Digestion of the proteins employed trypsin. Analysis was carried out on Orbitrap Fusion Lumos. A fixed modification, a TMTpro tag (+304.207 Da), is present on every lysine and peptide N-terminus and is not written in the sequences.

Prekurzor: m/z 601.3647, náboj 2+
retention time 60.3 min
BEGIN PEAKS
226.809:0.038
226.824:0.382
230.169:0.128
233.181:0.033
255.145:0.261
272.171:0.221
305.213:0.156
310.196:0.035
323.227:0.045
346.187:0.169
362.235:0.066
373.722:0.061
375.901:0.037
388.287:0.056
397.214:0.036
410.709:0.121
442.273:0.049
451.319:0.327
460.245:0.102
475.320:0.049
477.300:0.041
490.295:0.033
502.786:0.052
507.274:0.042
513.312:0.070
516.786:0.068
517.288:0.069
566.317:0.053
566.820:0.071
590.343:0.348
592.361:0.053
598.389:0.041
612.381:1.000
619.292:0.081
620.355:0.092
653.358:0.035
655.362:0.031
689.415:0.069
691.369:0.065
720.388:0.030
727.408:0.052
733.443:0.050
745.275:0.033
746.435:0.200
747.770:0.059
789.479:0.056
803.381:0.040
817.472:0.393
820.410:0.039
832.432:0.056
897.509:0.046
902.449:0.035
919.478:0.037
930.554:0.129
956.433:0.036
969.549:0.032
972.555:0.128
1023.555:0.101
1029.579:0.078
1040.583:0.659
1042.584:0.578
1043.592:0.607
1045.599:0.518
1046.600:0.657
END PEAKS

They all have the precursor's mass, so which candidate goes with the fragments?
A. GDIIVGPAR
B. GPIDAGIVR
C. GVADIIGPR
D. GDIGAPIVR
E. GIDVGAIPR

Answer: E
The matched b and y ions number 3 for A, 1 for B, 4 for C, 3 for D and 11 for E.

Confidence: confident, 99%
Peak assignments:
* 272.171 = y2
* 513.312 = y5
* 612.381 = y6
* 727.408 = y7
* 362.235 = b1
* 475.320 = b2
* 590.343 = b3
* 689.415 = b4
* 746.435 = b5
* 817.472 = b6
* 930.554 = b7
* 255.145 = y2-NH3
* 789.479 = a6
* 592.361 = precursor-H2O++
* 305.213 = intact tag